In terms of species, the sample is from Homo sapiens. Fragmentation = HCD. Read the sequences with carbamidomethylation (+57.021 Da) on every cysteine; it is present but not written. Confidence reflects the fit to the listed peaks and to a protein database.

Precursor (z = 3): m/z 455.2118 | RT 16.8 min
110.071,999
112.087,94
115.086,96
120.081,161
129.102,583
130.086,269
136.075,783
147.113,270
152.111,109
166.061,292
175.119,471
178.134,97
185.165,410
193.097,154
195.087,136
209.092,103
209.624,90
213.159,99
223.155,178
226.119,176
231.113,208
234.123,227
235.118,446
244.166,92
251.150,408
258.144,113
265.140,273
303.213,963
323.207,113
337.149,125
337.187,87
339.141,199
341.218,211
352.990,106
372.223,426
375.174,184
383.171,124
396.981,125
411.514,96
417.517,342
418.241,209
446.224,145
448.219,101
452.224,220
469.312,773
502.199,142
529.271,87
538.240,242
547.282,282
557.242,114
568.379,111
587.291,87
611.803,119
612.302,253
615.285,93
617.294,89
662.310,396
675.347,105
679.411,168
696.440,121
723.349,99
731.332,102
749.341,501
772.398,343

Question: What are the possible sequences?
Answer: IHGSGYSDEDRK, 99%

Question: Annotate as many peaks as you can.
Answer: 110.071 is H immonium; 112.087 is R-NH3 immonium; 129.102 is y1-H2O; 130.086 is y1-NH3; 136.075 is Y immonium; 147.113 is y1; 152.111 is y2++; 195.087 is int HG; 209.624 is y3++; 223.155 is a2; 251.150 is b2; 265.140 is y4-H2O++; 303.213 is y2; 339.141 is int HGSG; 375.174 is y6++; 417.517 is y11+++; 418.241 is y3; 452.224 is b5; 529.271 is y4-H2O; 547.282 is y4; 557.242 is y10++; 587.291 is a6; 615.285 is b6; 662.310 is y5; 731.332 is y6-H2O; 749.341 is y6